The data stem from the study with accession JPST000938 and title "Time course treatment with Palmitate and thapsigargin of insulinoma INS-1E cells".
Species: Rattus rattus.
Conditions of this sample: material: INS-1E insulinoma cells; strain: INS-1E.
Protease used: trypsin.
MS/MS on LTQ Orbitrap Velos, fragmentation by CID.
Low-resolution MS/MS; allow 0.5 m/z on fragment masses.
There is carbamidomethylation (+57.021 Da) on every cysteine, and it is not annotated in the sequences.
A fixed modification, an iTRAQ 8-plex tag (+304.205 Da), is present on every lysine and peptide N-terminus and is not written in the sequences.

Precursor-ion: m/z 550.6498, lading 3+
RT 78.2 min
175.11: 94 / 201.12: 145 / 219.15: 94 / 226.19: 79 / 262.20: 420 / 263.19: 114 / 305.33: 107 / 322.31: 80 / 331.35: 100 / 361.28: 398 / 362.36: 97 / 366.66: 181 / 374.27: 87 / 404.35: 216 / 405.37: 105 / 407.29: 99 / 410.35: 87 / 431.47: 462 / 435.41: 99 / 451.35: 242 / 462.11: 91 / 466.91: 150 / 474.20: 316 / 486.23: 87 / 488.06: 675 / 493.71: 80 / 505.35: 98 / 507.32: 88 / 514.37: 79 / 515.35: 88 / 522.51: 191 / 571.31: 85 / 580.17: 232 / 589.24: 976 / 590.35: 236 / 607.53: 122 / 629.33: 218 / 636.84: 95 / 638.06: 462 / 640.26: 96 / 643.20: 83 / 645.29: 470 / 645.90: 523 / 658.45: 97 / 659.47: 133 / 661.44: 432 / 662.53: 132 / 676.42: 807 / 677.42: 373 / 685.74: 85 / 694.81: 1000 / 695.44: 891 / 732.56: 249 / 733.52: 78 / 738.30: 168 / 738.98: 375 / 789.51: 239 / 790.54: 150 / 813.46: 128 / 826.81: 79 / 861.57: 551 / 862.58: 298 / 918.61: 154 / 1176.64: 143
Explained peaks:
694.81  b11++
589.24  y5 or b9++
676.42  y6
488.06  b7++
861.57  b6
645.29  b10++
431.47  b6++
661.44  b4
262.20  y2
361.28  y3
677.42  y6 isotope
474.20  y4
862.58  b6 isotope
732.56  b5
789.51  y7
404.35  b1
522.51  b8-H2O++
918.61  y8
790.54  y7 isotope
1176.64  b9
662.53  b4 isotope
362.36  y3 isotope
658.45  y6-H2O
175.11  y1
733.52  b5 isotope
Suggested sequence: VGSIAELSDLVSR 0.99
Calculated monoisotopic mass: 1648.9303 Da
Precursor mass error: -1.6 ppm
Matched intensity: 59%
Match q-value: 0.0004
Neutral mass: 1648.928 Da